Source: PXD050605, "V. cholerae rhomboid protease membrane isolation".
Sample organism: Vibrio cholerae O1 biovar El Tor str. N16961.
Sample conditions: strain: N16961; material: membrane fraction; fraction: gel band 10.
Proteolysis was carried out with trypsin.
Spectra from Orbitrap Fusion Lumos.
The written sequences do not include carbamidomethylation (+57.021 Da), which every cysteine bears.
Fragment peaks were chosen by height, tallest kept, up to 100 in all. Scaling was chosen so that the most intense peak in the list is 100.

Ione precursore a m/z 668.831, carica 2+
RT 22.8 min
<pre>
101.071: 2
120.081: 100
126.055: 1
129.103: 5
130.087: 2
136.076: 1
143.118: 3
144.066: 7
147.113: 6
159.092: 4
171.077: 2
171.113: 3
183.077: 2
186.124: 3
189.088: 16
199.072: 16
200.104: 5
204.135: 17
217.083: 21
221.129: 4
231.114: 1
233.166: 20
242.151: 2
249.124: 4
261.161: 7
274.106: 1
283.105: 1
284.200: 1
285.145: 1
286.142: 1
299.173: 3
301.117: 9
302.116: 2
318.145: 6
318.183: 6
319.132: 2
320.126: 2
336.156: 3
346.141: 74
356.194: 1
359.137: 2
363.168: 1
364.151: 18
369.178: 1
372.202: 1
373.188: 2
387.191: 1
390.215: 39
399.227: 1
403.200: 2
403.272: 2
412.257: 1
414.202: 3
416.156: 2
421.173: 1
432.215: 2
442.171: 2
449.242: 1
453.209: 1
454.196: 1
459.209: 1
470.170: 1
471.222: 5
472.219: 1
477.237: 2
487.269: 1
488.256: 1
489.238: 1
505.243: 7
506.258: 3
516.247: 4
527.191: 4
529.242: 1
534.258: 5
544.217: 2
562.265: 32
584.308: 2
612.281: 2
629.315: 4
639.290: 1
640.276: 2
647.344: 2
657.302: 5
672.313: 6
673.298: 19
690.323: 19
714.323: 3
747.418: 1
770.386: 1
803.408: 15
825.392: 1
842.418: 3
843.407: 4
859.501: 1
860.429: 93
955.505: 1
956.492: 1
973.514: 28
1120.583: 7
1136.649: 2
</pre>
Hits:
  DTFLGLQGDWGK [likely]
  DTFIGLQGDWGK [unlikely]
These differ only by I and L, which have the same mass.
Annotated peaks for the first candidate: 120.08 immonium F; 860.43 y8+; 346.14 b3-H2O+; 390.22 y3+; 562.27 y5+; 973.51 y9+; 217.08 b2+; 233.17 internal-FL-CO; 690.32 y6+; 673.30 y6-NH3+; 364.15 b3+; 204.14 y2+; 199.07 b2-H2O+; 189.09 a2+; 803.41 y7+; 301.12 internal-QGD; 505.24 y4+; 261.16 internal-FL; 1120.58 y10+; 672.31 y6-H2O+; 318.18 internal-FLG; 147.11 y1+; 534.26 b5+; 129.10 y1-H2O+; 159.09 immonium W; 516.25 b5-H2O+; 221.13 internal-TF-CO; 843.41 y8-NH3+; 249.12 internal-TF; 299.17 internal-GLQ; 414.20 internal-LQGD; 171.11 internal-LG; 842.42 y8-H2O+; 186.12 y2-H2O+; 336.16 a3+; 143.12 internal-LG-CO; 477.24 b4+; 373.19 y3-NH3+; 130.09 y1-NH3+; 416.16 internal-GDWG; 101.07 immonium Q; 242.15 internal-LQ; 302.12 internal-DW; 359.14 internal-GDW; 647.34 b6+; 956.49 y9-NH3+; 412.26 internal-LGLQ; 372.20 y3-H2O+; 356.19 internal-GLQG; 284.20 internal-LGL; 449.24 a4+; 955.51 y9-H2O+; 231.11 internal-TF-H2O